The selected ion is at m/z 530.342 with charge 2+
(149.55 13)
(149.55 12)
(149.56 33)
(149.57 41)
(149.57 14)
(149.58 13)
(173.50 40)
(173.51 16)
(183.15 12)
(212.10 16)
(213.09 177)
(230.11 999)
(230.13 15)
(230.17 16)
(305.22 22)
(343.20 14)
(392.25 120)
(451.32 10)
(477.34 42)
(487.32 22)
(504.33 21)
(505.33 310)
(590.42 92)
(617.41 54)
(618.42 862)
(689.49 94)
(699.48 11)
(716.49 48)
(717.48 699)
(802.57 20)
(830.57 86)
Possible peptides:
- (tmtpro)-SLLVIPN (prob. 0.98)
PTMs: a TMTpro tag on the N-terminus
Calculated monoisotopic mass: 1058.6660 Da
Matched intensity: 91%
Protein match: T-complex protein 1 subunit alpha (Tcp1, P11983)
Organism: Mus musculus
Measured neutral mass: 1058.669 Da
Residues the ladder does not order: P6-N7
Interpreted peaks:
212.10 y2-H2O
213.09 y2-NH3
230.11 y2
305.22 tag ion
343.20 y3
392.25 b1
477.34 a2
487.32 b2-H2O
505.33 b2
590.42 a3
618.42 b3
689.49 a4
699.48 b4-H2O
717.48 b4
802.57 a5
830.57 b5

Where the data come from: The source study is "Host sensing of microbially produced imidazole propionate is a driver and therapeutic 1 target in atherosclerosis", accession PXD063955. The sample material stems from Mus musculus. Proteins were proteolysed with trypsin. Note that the data were acquired on Orbitrap Fusion with HCD fragmentation.